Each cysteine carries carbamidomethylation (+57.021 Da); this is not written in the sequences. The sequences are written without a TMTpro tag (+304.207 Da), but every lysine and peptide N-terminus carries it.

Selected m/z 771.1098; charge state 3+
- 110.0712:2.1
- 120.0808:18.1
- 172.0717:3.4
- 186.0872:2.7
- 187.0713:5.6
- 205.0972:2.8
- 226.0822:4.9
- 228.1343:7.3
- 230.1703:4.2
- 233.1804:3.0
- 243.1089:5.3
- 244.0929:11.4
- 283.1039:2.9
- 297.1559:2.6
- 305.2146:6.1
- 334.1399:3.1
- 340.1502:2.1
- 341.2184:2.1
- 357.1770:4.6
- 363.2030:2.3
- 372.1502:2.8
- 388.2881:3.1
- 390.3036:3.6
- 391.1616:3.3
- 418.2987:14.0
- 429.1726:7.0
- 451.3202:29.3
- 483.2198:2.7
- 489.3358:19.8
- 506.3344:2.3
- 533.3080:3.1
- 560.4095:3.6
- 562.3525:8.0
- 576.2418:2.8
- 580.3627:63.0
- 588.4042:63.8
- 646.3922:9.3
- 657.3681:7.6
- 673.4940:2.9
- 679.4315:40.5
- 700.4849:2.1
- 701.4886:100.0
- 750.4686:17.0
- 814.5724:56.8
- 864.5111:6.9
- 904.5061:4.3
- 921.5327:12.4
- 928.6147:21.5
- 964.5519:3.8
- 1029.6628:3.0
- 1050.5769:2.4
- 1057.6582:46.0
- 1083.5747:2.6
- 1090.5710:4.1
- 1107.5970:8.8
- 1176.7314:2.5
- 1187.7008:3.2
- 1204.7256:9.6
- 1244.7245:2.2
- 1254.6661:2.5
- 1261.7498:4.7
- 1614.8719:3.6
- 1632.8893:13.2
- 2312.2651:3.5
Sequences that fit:
- IAVILNEFGEGNAVEK (near certain)
Chemical formula: C92[13C]14H173N21[15N]4O31
Intensity explained: 90%
Bonds covered: 15 of 15
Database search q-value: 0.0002
Order taken from the database: none
Annotated peaks: 701.4886: b4, 588.4042: b3, 580.3627: y2, 814.5724: b5, 1057.6582: b7, 679.4315: y3, 451.3202: y1, 928.6147: b6, 489.3358: b2, 120.0808: imm F, 750.4686: y4, 418.2987: b1, 1632.8893: b13, 921.5327: y6, 244.0929: int(NE), 1204.7256: b8, 1107.5970: y8, 562.3525: y2-H2O, 228.1343: int(LN), 864.5111: y5, 305.2146: cleaved tag, 187.0713: int(GE), 243.1089: int(GNA), 226.0822: int(NE-H2O), 1261.7498: b9, 357.1770: int(LNE), 904.5061: y6-NH3, 1090.5710: y8-NH3, 560.4095: a3, 1614.8719: b13-H2O, 390.3036: a1, 172.0717: int(GN), 391.1616: int(NEF), 1187.7008: b8-NH3, 334.1399: int(EFG), 1029.6628: a7, 673.4940: a4, 372.1502: int(EGNA), 205.0972: int(FG), 186.0872: int(NA), 1176.7314: a8, 1254.6661: y9, 1050.5769: y7, 1244.7245: b9-NH3, 341.2184: int(ILN)

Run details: The sample material stems from Rattus norvegicus. The sample: material: hippocampus; time: aged (70 weeks old at start); tmt mix: ethanol gavage and water gavage rats; fraction: 8. The peptides result from digestion with trypsin. Source instrument: Q Exactive HF.